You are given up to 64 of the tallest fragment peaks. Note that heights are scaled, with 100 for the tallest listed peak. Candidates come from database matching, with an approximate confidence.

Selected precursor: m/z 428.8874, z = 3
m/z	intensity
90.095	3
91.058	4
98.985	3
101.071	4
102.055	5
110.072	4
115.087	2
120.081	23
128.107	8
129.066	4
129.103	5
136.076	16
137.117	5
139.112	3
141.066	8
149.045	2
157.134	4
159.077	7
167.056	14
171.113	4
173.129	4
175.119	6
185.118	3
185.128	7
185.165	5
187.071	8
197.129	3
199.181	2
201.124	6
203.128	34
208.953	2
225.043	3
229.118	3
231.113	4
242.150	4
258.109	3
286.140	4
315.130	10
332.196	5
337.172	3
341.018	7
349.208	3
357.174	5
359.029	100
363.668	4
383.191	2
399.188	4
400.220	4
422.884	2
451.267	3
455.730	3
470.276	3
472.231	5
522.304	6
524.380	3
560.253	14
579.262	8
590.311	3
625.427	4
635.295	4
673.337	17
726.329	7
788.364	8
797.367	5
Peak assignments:
ion	m/z
a1	101.071
imm(H)	110.072
imm(F)	120.081
y1-H2O	137.117
y3	349.208
y6²⁺	363.668
y7²⁺	399.188
prec-H2O³⁺	422.884
y8²⁺	455.730
b4-H2O	470.276
y5	579.262
y6	726.329
y7	797.367
Top hit: QFVLAFDDHGK[Label:13C(6)15N(2)]
Reliability: 0.65
Alternatives: none
Measured neutral mass: 1283.640 Da

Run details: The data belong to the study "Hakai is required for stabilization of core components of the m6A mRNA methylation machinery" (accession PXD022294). Source organism: Drosophila melanogaster. Experimental condition: strain: S2R+; material: cells; silac mix: Hakai knockdown (heavy) vs lacZ control knockdown (light), forward. The protease here was trypsin. Acquisition details: instrument Q Exactive Plus, fragmentation HCD.